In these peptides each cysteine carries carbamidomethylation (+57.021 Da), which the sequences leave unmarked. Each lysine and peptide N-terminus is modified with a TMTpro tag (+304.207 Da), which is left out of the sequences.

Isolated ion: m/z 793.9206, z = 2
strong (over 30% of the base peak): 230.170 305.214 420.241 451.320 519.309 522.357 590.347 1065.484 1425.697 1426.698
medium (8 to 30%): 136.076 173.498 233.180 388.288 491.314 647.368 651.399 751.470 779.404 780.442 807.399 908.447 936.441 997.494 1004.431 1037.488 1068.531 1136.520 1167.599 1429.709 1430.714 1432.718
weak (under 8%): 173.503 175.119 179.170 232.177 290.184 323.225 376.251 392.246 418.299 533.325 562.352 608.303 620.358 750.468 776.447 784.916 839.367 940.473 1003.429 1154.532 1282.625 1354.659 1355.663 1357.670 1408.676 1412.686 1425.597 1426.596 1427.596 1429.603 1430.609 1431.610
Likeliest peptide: DVAGCEEAK
Probability: 0.99
Not ruled out: none close
Calculated monoisotopic mass: 1585.8267 Da
Bond coverage: 8 of 8
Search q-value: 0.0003
Observed mass: 1585.827 Da
Order taken from the database: none
Fragment assignments: {"b1": 420.24, "y1": 451.32, "b2": 519.31, "y2": 522.36, "b3": 590.35, "cleaved tag": 305.21, "b7": 1065.48, "y6": 997.49, "b6": 936.44, "b4": 647.37, "y3": 651.40, "b8": 1136.52, "y8": 1167.60, "y7": 1068.53, "b5": 807.40, "a2": 491.31, "a5": 779.40, "y4": 780.44, "a6": 908.45, "a7": 1037.49, "y5": 940.47, "a3": 562.35, "a1": 392.25, "precursor-H2O++": 784.92}

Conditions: Sample species: Rattus norvegicus. Conditions of this sample: material: whole brain. Protease used: trypsin. MS2 spectra: HCD, acquired on Orbitrap Fusion.